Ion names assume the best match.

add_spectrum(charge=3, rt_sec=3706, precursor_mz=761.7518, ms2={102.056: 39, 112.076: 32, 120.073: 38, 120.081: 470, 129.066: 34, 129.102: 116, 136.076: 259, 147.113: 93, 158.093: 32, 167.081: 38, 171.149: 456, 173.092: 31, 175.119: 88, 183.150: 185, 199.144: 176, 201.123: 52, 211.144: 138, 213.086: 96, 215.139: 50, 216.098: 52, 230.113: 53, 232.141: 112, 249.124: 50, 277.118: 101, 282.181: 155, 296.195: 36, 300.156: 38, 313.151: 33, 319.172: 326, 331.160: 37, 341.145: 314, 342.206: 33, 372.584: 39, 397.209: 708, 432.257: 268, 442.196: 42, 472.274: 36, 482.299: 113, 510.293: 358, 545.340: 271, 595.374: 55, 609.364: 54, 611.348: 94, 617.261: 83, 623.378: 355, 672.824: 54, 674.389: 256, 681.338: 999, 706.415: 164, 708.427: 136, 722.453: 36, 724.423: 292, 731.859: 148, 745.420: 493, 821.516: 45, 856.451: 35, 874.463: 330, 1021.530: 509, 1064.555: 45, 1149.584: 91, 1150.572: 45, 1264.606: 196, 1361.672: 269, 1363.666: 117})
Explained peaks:
102.06 → immonium E
120.08 → immonium F
158.09 → y1-NH3
171.15 → a2
175.12 → y1
183.15 → internal PL-CO
199.14 → b2
201.12 → internal LS
211.14 → internal PL
213.09 → internal PN(deam)
215.14 → internal IT
232.14 → y2
249.12 → internal FE-CO
277.12 → internal FE
282.18 → internal PLA
296.20 → b3
300.16 → internal LAD
319.17 → y3
341.15 → internal PN(deam)Q
397.21 → internal PLAD
432.26 → y4
442.20 → internal TPN(deam)Q
510.29 → internal PLADI
545.34 → y5
617.26 → internal PN(deam)QFE
623.38 → internal PLADII
672.82 → y12-NH3++
674.39 → y6
681.34 → y12++
708.43 → b7
731.86 → y13++
745.42 → y7
821.52 → b8
856.45 → y8-H2O
874.46 → y8
1021.53 → y9
1149.58 → y10
1264.61 → y11
1361.67 → y12
Leading candidate: VVPLADIITPN(deam)QFEAELLSGR - tentative, 50%; VVPLADIITPNQ(deam)FEAELLSGR - tentative, 50%
Localization is not certain.
Protein: Pyridoxal kinase (PDXK, O00764)
Organism: Homo sapiens

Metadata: Sample source (organism): Homo sapiens. Experimental condition: material: macrophage secretome; strain: primary macrophages; method: LC-MS/MS, Q Exactive. Enzyme used for proteolysis: trypsin. Fragmentation was carried out by HCD.